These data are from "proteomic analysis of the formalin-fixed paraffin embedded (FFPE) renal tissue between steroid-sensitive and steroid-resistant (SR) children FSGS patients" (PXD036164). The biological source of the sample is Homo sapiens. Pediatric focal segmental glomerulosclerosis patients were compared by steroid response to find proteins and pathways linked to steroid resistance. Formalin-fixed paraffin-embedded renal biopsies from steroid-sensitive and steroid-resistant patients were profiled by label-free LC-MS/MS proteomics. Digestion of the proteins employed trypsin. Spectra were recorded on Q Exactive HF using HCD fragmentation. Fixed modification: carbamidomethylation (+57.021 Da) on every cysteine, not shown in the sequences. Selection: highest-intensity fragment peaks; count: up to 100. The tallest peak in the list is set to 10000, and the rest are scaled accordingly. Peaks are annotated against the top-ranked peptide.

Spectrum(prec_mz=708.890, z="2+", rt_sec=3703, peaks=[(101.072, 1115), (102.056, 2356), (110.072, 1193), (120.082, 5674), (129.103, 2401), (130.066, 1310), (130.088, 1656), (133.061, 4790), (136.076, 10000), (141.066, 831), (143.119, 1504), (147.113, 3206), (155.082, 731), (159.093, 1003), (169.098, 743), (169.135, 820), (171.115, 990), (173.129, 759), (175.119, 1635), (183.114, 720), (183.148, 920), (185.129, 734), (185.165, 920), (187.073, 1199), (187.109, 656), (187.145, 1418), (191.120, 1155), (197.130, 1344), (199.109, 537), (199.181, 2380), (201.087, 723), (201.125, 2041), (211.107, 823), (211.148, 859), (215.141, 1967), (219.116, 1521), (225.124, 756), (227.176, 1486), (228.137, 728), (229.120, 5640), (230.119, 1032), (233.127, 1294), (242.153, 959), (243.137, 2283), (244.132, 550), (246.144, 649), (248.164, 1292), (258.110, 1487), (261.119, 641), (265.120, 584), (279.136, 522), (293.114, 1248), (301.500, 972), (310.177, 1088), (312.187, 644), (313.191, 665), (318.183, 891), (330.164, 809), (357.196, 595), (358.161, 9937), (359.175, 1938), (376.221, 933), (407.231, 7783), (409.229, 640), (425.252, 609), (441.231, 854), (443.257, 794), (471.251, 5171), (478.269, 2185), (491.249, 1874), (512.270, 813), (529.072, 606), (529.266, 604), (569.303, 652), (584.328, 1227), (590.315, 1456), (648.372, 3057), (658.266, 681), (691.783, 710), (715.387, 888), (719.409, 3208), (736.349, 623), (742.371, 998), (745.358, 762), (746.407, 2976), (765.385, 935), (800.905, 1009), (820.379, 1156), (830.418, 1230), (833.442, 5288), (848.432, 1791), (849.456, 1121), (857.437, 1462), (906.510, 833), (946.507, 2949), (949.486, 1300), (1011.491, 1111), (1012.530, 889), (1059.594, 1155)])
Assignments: 147.113 (y1 +K) | 248.164 (y2 +T) | 376.221 (y3 +Q) | 491.249 (y4 +D) | 590.315 (y5 +V) | 746.407 (y7 +GV) | 833.442 (y8 +S) | 946.507 (y9 +L) | 1059.594 (y10 +L) | 229.120 (b2 +(+27.99)-TV) | 358.161 (b3 +E) | 471.251 (b4 +L) | 584.328 (b5 +L) | 129.103 (y1-H2O) | 130.088 (y1-NH3) | 211.107 (b2-H2O) | 102.056 (a1) | 201.125 (a2) | 330.164 (a3) | 244.132 (internal SGV) | 101.072 (Imm-Q)
Top hit: (+27.99)-TVELLSGVVDQTK
Assignment confidence: very likely, 90%
Modified residues: formylation on the N-terminus; Matched intensity: 34%; Species: Homo sapiens